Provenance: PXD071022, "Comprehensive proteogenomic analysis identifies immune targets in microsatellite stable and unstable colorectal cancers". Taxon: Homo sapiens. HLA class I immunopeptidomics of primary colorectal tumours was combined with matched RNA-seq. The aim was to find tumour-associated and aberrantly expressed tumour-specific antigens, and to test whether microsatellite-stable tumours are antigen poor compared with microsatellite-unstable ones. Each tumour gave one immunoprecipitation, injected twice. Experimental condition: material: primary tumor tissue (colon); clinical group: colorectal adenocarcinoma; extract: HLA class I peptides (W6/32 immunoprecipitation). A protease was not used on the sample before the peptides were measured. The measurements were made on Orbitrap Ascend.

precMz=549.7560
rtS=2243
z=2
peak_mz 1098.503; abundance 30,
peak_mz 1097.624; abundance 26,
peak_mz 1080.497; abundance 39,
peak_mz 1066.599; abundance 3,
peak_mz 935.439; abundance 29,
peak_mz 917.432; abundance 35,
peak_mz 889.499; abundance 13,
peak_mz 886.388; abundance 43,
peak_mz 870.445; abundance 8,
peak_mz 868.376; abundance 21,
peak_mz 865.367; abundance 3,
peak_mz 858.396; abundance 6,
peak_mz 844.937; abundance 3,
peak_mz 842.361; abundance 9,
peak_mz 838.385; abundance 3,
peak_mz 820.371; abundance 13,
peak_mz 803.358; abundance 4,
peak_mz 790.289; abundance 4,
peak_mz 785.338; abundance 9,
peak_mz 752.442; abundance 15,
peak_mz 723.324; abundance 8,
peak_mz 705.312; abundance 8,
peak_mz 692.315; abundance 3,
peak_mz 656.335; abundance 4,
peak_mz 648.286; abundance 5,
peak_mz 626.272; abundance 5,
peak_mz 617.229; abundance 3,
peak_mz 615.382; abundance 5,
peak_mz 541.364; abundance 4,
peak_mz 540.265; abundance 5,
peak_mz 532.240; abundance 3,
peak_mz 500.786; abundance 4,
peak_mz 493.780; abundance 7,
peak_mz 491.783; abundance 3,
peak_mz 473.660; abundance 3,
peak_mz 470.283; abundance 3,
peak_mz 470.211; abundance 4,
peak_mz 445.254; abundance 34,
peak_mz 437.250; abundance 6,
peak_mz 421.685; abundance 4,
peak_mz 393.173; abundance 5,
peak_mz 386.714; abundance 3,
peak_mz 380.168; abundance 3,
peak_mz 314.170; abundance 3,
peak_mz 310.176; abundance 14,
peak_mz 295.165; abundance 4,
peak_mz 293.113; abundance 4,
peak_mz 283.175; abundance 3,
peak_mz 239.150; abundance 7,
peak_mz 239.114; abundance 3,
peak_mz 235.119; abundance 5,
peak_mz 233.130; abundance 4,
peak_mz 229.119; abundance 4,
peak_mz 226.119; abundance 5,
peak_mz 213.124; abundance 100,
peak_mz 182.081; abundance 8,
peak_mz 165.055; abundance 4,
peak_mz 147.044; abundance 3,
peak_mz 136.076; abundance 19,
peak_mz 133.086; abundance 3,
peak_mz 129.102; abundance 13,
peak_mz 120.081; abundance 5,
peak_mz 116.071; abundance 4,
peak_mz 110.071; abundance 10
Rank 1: YPQQMHTPP
Reliability: confident, 99%
Competing matches: nothing close
Molecular formula: C49H71N13O14S
Calculated mass: 1097.4964 Da
Backbone bonds with an ion: 6 of 8
Source protein: E3 SUMO-protein ligase RanBP2 (RANBP2, P49792)
Peak assignments:
mz,ion
110.071,immonium H
116.071,y1
136.076,immonium Y
213.124,y2
226.119,y4++
233.130,a2
239.114,internal-HT
314.170,y3
393.173,b6++
648.286,b5
692.315,y6-H2O
723.324,internal-PQQMHT
785.338,b6
820.371,y7-H2O
838.385,y7
858.396,a7
868.376,b7-H2O
886.388,b7
917.432,y8-H2O
935.439,y8
1098.503,p